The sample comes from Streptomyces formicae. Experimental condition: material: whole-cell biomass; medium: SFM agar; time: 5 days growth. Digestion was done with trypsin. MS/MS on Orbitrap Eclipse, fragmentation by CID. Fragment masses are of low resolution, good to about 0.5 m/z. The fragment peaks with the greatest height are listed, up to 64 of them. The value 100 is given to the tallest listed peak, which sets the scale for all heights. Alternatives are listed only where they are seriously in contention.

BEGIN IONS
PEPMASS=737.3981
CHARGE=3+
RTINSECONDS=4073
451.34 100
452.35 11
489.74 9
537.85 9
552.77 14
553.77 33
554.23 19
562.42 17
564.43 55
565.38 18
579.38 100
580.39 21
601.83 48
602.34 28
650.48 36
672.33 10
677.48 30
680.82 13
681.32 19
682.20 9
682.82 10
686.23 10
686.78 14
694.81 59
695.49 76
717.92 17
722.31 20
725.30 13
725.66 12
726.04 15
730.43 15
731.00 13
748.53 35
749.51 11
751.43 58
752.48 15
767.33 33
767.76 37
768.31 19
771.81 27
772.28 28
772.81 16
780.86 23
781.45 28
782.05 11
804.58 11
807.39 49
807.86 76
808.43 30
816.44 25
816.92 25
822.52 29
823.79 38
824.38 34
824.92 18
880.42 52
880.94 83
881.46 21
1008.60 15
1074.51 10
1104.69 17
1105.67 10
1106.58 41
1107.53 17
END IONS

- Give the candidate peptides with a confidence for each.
  #1 [TMTpro]-AAYDHDEPC[Carbamidomethyl]VAIIK[TMTpro], firm, 99%

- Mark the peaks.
  y1 451.34; b13^2+ 880.94; y2 564.43; b7 1106.58; b12^2+ 823.79; b11^2+ 767.76; y4 748.53; b7^2+ 553.77; y3 677.48; b8^2+ 602.34; y2 iso1 565.38; b7 iso1 1107.53; y7 1104.69; y7^2+ 552.77; b4 725.30; y4 iso1 749.51; y1 iso1 452.35; y7 iso1 1105.67